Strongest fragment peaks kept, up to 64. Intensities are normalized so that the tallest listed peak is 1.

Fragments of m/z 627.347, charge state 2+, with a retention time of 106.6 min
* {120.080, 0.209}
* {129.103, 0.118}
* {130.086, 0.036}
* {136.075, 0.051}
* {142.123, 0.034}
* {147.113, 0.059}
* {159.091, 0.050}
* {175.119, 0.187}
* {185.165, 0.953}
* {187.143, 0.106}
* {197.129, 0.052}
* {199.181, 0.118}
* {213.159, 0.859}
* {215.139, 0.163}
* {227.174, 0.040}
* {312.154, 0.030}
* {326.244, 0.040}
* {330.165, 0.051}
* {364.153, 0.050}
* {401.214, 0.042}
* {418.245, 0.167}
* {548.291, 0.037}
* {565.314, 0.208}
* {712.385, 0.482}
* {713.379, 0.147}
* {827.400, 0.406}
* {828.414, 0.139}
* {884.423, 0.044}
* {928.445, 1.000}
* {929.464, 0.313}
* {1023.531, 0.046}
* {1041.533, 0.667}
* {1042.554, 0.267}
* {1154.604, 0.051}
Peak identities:
175.12  y1 +R
418.25  y4 +GSV
565.31  y5 +F
712.39  y6 +F
827.40  y7 +D
928.45  y8 +T
1041.53  y9 +I
1154.60  y10 +L
213.16  b2 +VL
326.24  b3 +I
401.21  y4-NH3
548.29  y5-NH3
1023.53  y9-H2O
185.17  a2
187.14  internal-IT-CO
197.13  internal-IT-H2O
199.18  internal-LI-CO
215.14  internal-IT
227.17  internal-LI
312.15  internal-ITD-H2O
330.17  internal-ITD
120.08  imm(F)
Leading candidate: VLITDFFGSVR [99%]
Mods: none
Explained intensity: 82%
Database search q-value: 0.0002

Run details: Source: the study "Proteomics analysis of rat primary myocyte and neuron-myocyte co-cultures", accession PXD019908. The origin of the sample is Rattus norvegicus. Sample details: material: neonatal cardiomyocyte and sympathetic neuron co-culture cells; treatment: co-culture with sympathetic stellate neurons. Protein digestion was performed with trypsin. Run on Q Exactive.